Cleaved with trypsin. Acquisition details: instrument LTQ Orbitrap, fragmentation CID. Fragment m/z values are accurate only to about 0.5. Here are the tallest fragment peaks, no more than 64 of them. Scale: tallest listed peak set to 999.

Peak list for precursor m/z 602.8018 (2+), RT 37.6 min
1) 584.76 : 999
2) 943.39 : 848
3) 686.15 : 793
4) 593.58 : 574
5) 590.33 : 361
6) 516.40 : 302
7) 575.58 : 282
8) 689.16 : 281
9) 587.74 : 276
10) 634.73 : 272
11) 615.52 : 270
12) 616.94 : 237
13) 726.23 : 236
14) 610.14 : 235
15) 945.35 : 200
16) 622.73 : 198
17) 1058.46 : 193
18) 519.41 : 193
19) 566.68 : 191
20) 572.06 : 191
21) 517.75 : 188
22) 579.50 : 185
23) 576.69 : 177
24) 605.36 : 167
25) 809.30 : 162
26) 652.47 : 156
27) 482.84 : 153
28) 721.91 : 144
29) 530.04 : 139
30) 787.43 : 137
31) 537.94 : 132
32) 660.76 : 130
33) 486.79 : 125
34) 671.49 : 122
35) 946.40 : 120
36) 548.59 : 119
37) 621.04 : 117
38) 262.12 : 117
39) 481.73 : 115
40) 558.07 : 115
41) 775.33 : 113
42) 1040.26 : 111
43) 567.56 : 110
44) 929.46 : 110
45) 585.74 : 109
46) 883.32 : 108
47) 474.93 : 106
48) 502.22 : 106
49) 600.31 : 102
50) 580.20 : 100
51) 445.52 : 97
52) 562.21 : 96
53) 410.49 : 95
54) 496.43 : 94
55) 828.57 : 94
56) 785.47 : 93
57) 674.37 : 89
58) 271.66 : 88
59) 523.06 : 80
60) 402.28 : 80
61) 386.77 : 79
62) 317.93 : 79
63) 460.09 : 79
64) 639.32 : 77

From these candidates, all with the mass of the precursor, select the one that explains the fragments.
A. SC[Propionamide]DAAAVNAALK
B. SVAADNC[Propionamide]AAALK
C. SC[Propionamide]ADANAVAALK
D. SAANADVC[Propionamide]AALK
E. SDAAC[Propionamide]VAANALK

Answer: A
Ion types: b and y; matched: 12 for A, 4 for B, 8 for C, 5 for D and 9 for E.

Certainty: confident, 99%
Peak labels: b2+ (262.12), y4+ (402.28), y5+ (516.40), b6+ (590.33), parent-H2O++ (593.58), y6+ (615.52), y7+ (686.15), b7+ (689.16), y9+ (828.57), y10+ (943.39), b10+ (945.35), b10+ isotope (946.40), b11+ (1058.46)